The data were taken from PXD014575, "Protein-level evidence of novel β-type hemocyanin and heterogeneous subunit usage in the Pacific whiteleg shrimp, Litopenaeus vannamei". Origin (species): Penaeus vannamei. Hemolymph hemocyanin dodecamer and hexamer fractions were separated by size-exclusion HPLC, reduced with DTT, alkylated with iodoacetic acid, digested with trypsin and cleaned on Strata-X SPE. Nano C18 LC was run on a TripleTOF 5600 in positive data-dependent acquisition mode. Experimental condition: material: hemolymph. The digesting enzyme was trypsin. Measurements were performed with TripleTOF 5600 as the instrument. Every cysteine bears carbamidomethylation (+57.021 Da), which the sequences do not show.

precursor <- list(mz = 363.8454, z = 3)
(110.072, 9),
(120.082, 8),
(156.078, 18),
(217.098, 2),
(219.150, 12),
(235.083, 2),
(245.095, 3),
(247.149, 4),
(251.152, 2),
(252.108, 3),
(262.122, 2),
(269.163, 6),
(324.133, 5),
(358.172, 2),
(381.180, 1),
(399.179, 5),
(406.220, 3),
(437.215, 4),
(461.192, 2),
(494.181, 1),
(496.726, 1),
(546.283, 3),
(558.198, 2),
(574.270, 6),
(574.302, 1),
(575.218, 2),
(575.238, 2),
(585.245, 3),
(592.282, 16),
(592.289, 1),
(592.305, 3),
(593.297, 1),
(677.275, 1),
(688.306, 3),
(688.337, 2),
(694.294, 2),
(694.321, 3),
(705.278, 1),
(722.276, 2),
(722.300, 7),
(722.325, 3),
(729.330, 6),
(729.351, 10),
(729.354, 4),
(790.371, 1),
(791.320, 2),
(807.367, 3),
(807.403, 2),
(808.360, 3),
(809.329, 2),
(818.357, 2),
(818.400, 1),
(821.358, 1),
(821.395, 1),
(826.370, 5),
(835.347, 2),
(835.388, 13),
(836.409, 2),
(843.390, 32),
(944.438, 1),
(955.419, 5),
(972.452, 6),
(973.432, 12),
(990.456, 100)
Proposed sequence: VFNHGEHIH [almost certain]
Elemental formula: C49H68N16O13; Calculated monoisotopic mass: 1088.5152 Da; Share of listed intensity explained: 72%; Backbone bonds with an ion: 7 of 8; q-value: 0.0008; Measured neutral mass: 1088.514 Da; Stretches of unproven order: G5-E6
Peak identities:
mz,ion
110.07,immonium H
120.08,immonium F
156.08,y1
219.15,a2
247.15,b2
251.15,y2-18
262.12,FN internal
269.16,y2
324.13,HGE internal
358.17,parent-17(3+)
399.18,FNH internal
406.22,y3
437.22,GEHI internal
461.19,HGEH internal
574.27,y5-18
592.28,y5
729.35,y6
821.36,b7
826.37,y7-17
843.39,y7
972.45,y8-18
973.43,y8-17
990.46,y8